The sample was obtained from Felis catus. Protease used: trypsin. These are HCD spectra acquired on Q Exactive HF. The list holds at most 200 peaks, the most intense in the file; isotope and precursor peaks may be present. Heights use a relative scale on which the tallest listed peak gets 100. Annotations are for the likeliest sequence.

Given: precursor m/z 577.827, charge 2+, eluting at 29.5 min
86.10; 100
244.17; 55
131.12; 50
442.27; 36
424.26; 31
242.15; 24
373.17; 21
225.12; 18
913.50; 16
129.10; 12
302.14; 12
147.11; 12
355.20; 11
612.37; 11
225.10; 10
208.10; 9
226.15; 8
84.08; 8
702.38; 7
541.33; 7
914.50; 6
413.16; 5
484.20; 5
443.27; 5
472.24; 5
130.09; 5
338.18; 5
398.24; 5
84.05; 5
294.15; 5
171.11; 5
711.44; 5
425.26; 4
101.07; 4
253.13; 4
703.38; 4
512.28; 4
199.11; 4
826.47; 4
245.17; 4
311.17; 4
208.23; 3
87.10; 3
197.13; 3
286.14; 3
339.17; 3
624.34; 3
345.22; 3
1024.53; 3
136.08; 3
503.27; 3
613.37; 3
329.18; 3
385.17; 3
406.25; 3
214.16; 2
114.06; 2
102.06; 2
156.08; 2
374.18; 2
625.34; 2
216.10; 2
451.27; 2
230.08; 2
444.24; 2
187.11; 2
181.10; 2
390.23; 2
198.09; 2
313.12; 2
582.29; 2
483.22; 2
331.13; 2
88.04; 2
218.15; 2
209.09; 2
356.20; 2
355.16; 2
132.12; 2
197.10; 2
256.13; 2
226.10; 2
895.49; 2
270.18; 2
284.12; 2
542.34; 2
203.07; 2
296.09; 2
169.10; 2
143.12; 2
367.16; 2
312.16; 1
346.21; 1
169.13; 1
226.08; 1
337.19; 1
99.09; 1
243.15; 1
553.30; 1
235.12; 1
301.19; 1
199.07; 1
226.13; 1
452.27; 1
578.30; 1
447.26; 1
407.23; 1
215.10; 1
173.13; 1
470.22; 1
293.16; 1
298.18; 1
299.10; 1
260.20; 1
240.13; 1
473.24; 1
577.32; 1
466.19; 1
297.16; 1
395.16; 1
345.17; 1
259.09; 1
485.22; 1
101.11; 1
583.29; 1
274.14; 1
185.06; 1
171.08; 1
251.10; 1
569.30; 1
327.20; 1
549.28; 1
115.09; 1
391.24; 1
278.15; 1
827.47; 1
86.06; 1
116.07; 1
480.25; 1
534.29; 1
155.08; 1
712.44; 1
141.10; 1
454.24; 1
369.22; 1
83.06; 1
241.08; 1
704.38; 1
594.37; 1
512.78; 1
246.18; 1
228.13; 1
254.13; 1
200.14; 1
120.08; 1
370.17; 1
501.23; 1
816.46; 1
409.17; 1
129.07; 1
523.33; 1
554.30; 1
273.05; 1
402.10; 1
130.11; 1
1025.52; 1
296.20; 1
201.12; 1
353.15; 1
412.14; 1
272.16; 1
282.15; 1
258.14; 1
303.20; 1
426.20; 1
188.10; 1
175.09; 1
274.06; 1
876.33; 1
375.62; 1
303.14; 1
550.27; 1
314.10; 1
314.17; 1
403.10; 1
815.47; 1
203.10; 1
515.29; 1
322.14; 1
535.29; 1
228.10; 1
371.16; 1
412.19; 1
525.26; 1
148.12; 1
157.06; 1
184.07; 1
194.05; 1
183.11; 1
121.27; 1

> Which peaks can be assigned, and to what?
y1 +K at 147.11; y2 +P at 244.17; y3 +T at 345.22; y4 +P at 442.27; y5 +V at 541.33; y6 +A at 612.37; y7 +V at 711.44; y8 +D at 826.47; y9 +S at 913.50; b2 +LQ at 242.15; b3 +S at 329.18; y1-H2O at 129.10; y1-NH3 at 130.09; y2-H2O at 226.15; y3-H2O at 327.20; y4-H2O at 424.26; y5-H2O at 523.33; y6-H2O at 594.37; y6-NH3++ at 298.18; y9-H2O at 895.49; y10-NH3 at 1024.53; y10-H2O++ at 512.28; b2-NH3 at 225.12; b3-H2O at 311.17; b3-NH3 at 312.16; b4-H2O at 426.20; a2 at 214.16; a3 at 301.19; VA-CO internal at 143.12; VP-CO internal at 169.13; VA internal at 171.11; PT-H2O internal at 181.10; SD-H2O internal at 185.06; DV-CO internal at 187.11; QS-CO internal at 188.10; VP internal at 197.13; QS-H2O internal at 198.09; PT internal at 199.11; SD internal at 203.07; DV internal at 215.10; QS internal at 216.10; VAV internal at 270.18; SDV-H2O internal at 284.12; DVA internal at 286.14; SDV internal at 302.14; QSD-H2O internal at 313.12; QSD internal at 331.13; AVPT internal at 369.22; SDVA internal at 373.17; imm. Q-NH3 at 84.05; imm. K-NH3 at 84.08; imm. L/I at 86.10; imm. D at 88.04; imm. Q at 101.07; imm. K at 101.11; imm. L/I isotope at 87.10; y1-H2O isotope at 130.11; y1 isotope at 148.12; b2-NH3 isotope at 226.13; b2 isotope at 243.15; y2 isotope at 245.17; SDV internal isotope at 303.14; SDVA internal isotope at 374.18; y4-H2O isotope at 425.26; y4 isotope at 443.27; y10-H2O++ isotope at 512.78; y5 isotope at 542.34; y6 isotope at 613.37; y7 isotope at 712.44; y8 isotope at 827.47; y9 isotope at 914.50

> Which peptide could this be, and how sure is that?
LQSDVAVPTPK (near certain, 99%)